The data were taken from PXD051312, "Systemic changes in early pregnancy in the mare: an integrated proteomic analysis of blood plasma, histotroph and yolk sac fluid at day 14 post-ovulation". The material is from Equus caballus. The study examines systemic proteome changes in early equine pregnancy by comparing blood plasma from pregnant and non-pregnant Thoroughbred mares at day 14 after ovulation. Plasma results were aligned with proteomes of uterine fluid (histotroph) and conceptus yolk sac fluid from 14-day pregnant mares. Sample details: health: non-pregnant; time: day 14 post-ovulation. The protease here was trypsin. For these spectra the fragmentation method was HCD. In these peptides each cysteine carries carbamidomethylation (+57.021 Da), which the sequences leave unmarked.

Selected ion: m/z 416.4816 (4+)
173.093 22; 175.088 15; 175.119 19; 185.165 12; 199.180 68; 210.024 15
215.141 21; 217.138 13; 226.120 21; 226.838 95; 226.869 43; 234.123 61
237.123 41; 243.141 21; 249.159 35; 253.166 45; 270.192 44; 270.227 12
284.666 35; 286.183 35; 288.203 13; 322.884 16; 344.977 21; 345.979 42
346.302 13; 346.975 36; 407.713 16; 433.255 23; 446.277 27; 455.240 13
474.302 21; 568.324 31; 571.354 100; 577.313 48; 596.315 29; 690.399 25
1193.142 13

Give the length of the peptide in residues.
It contains 13 residues.

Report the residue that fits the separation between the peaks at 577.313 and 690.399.
The match is leucine or isoleucine (L/I): gap 113.086, residue mass 113.084.

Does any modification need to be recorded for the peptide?
Nope.

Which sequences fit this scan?
IRYYTYLIMNKGK (confidence 99%)

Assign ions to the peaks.
577.313 is y5, 253.166 is b2-NH3, 270.192 is b2, 568.324 is a4, 596.315 is b4, 446.277 is y4, 690.399 is y6, 433.255 is b3

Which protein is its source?
Complement C3 (C3, A0A9L0RG95), residues 559 to 571.

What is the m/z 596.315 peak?
m/z 596.315 represents b4, namely the first 4 residues (IRYY), charge 1+.

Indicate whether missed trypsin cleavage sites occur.
Missed cleavages: 2; C-terminal to R2 and K11.

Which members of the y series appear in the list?
y4, y5 and y6.